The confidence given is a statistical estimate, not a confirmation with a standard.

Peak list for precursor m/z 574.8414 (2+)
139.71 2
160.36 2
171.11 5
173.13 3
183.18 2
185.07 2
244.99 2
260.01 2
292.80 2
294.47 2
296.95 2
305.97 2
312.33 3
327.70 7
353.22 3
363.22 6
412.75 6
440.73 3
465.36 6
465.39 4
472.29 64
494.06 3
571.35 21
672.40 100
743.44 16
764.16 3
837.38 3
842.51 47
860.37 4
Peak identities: no ion series assigned
First choice: no confident match
Precursor neutral mass: 1147.668 Da

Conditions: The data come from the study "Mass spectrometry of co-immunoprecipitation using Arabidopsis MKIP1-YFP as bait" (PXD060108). The sample was taken from Arabidopsis thaliana. The sample: strain: Col-0; extract: anti-YFP co-immunoprecipitate. Digestion enzyme: trypsin. MS used: Q Exactive. Fragment peaks have been charge-reduced to 1+ wherever their charge could be determined.